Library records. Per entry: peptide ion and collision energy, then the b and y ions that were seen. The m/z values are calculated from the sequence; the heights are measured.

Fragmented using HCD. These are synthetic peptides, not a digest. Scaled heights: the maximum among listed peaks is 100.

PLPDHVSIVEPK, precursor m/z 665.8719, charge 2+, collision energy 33
147.113 : 15 <y1>
211.144 : 25 <b2>
244.166 : 100 <y2>
308.197 : 1 <b3>
373.208 : 6 <y3>
373.695 : 1 <b7++>
423.224 : 2 <b4>
430.237 : 1 <b8++>
454.764 : 35 <y8++>
472.277 : 8 <y4>
479.771 : 1 <b9++>
512.277 : 12 <y9++>
560.283 : 6 <b5>
560.803 : 93 <y10++>
585.361 : 5 <y5>
617.346 : 14 <y11++>
659.351 : 8 <b6>
672.393 : 37 <y6>
746.383 : 6 <b7>
771.461 : 22 <y7>
908.520 : 19 <y8>
958.536 : 8 <b9>
1023.547 : 11 <y9>
1087.578 : 16 <b10>
1120.600 : 66 <y10>
1233.684 : 2 <y11>

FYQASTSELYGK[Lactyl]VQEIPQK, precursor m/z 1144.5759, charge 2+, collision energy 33
147.113 : 5 <y1>
275.171 : 8 <y2>
311.139 : 9 <b2>
372.224 : 100 <y3>
439.198 : 19 <b3>
485.308 : 9 <y4>
510.235 : 7 <b4>
614.351 : 5 <y5>
742.409 : 11 <y6>
841.478 : 9 <y7>
1041.594 : 4 <y8>
1098.615 : 17 <y9>
1261.679 : 11 <y10>
1374.763 : 5 <y11>
1590.837 : 5 <y13>

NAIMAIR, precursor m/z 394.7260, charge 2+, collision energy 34
175.119 : 100 <y1>
186.087 : 12 <b2>
288.203 : 5 <y2>
299.171 : 3 <b3>
359.240 : 15 <y3>
490.281 : 37 <y4>
603.365 : 22 <y5>
674.402 : 5 <y6>

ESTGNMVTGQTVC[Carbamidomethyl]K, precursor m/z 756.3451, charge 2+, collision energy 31
147.113 : 18 <y1>
217.082 : 4 <b2>
307.143 : 55 <y2>
318.130 : 1 <b3>
375.151 : 1 <b4>
406.212 : 16 <y3>
489.194 : 4 <b5>
507.260 : 23 <y4>
512.252 : 1 <y9++>
620.234 : 6 <b6>
635.318 : 6 <y5>
648.308 : 1 <y12++>
691.824 : 1 <y13++>
692.340 : 43 <y6>
719.303 : 2 <b7>
793.387 : 100 <y7>
820.351 : 1 <b8>
877.372 : 2 <b9>
892.456 : 57 <y8>
1023.496 : 24 <y9>
1137.539 : 10 <y10>
1194.561 : 12 <y11>
1205.547 : 1 <b12>
1295.608 : 2 <y12>

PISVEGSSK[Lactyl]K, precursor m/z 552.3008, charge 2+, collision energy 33
147.113 : 3 <y1>
211.144 : 22 <b2>
298.176 : 15 <b3>
347.229 : 10 <y2>
397.245 : 2 <b4>
403.716 : 1 <y7++>
434.261 : 9 <y3>
521.293 : 4 <y4>
526.287 : 2 <b5>
578.314 : 21 <y5>
670.341 : 1 <b7>
707.357 : 25 <y6>
757.373 : 1 <b8>
806.425 : 14 <y7>
893.457 : 100 <y8>
1006.542 : 18 <y9>

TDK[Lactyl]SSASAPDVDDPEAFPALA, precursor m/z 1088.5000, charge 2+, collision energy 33
203.139 : 35 <y2>
274.176 : 8 <y3>
371.229 : 100 <y4>
417.198 : 19 <b3>
504.230 : 10 <b4>
518.297 : 20 <y5>
662.299 : 8 <b6>
749.331 : 6 <b7>
815.430 : 8 <y8>
820.368 : 13 <b8>
1246.543 : 4 <b12>
1356.632 : 3 <y13>
1361.570 : 5 <b13>
1658.703 : 2 <b16>

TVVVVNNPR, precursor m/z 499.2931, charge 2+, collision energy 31
175.119 : 18 <y1>
201.123 : 100 <b2>
250.632 : 1 <y4++>
272.172 : 12 <y2>
300.192 : 15 <b3>
349.701 : 1 <y6++>
386.215 : 1 <y3>
399.260 : 5 <b4>
498.329 : 1 <b5>
500.258 : 34 <y4>
599.326 : 38 <y5>
698.394 : 40 <y6>
797.463 : 59 <y7>

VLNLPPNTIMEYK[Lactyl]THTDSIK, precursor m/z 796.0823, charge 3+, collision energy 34
147.113 : 40 <y1>
213.160 : 68 <b2>
260.197 : 16 <y2>
327.203 : 100 <b3>
347.229 : 15 <y3>
440.287 : 7 <b4>
462.256 : 10 <y4>
563.304 : 14 <y5>
700.362 : 6 <y6>
801.410 : 9 <y7>
925.454 : 16 <y15++>
973.980 : 92 <y16++>
1001.526 : 13 <y8>
1164.589 : 38 <y9>
1293.632 : 13 <y10>
1424.673 : 26 <y11>
1638.804 : 8 <y13>

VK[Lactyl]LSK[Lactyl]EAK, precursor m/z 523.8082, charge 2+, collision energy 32
147.113 : 12 <y1>
218.150 : 14 <y2>
300.192 : 54 <b2>
317.674 : 1 <y5++>
347.193 : 6 <y3>
374.216 : 1 <y6++>
413.276 : 5 <b3>
415.237 : 1 <b6++>
474.274 : 17 <y7++>
500.308 : 1 <b4>
547.309 : 4 <y4>
634.341 : 36 <y5>
700.424 : 1 <b5>
747.425 : 100 <y6>
900.504 : 1 <b7>
947.541 : 24 <y7>

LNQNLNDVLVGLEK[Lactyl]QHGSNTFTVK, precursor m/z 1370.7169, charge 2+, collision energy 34
147.113 : 37 <y1>
228.134 : 73 <b2>
347.229 : 30 <y3>
356.193 : 48 <b3>
470.236 : 72 <b4>
583.320 : 35 <b5>
709.388 : 26 <y6>
809.415 : 23 <y14++>
853.441 : 91 <y8>
990.500 : 71 <y9>
1318.675 : 47 <y11>
1617.823 : 100 <y14>
1716.891 : 48 <y15>
1829.976 : 38 <y16>

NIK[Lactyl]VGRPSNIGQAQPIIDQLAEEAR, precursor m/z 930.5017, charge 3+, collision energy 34
175.119 : 18 <y1>
228.134 : 8 <b2>
246.156 : 5 <y2>
375.199 : 8 <y3>
428.250 : 21 <b3>
504.241 : 5 <y4>
519.788 : 1 <b9++>
527.319 : 3 <b4>
575.278 : 10 <y5>
576.330 : 2 <b10++>
627.838 : 8 <y11++>
668.870 : 5 <b12++>
688.362 : 5 <y6>
740.441 : 11 <b6>
768.418 : 1 <b14++>
816.421 : 20 <y7>
924.526 : 4 <b8>
931.448 : 18 <y8>
987.542 : 4 <b18++>
1038.569 : 6 <b9>
1044.532 : 27 <y9>
1132.093 : 10 <y21++>
1151.653 : 6 <b10>
1157.616 : 7 <y10>
1181.627 : 10 <y22++>
1208.675 : 10 <b11>
1254.669 : 100 <y11>
1281.685 : 8 <y23++>
1336.733 : 7 <b12>
1382.727 : 5 <y12>
1407.770 : 11 <b13>
1453.765 : 6 <y13>
1535.829 : 15 <b14>
1581.823 : 2 <y14>

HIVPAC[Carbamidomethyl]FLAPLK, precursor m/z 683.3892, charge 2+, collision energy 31
147.113 : 100 <y1>
251.150 : 73 <b2>
260.197 : 2 <y2>
350.219 : 27 <b3>
357.250 : 24 <y3>
413.207 : 5 <b7++>
424.739 : 2 <y7++>
428.287 : 30 <y4>
505.268 : 1 <b9++>
508.784 : 1 <y9++>
541.371 : 4 <y5>
610.336 : 10 <b11++>
688.439 : 1 <y6>
825.408 : 2 <b7>
848.470 : 6 <y7>
919.507 : 4 <y8>
938.492 : 5 <b8>
1009.529 : 10 <b9>
1016.560 : 35 <y9>
1115.628 : 33 <y10>
1219.666 : 8 <b11>
1228.712 : 2 <y11>

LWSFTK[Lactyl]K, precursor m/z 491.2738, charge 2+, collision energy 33
147.113 : 13 <y1>
300.171 : 17 <b2>
347.229 : 33 <y2>
448.277 : 24 <y3>
595.345 : 14 <y4>
682.377 : 100 <y5>
868.456 : 21 <y6>

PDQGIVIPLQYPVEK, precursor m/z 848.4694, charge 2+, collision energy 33
147.113 : 7 <y1>
213.087 : 20 <b2>
276.155 : 11 <y2>
341.146 : 34 <b3>
375.224 : 2 <y3>
398.167 : 41 <b4>
472.277 : 79 <y4>
487.271 : 1 <y8++>
511.251 : 38 <b5>
610.320 : 28 <b6>
635.340 : 28 <y5>
723.404 : 10 <b7>
763.398 : 8 <y6>
820.456 : 1 <b8>
876.483 : 4 <y7>
933.540 : 1 <b9>
973.535 : 100 <y8>
1086.619 : 30 <y9>
1185.688 : 29 <y10>
1224.662 : 1 <b11>
1298.772 : 3 <y11>
1355.793 : 9 <y12>
1483.852 : 1 <y13>
1598.879 : 1 <y14>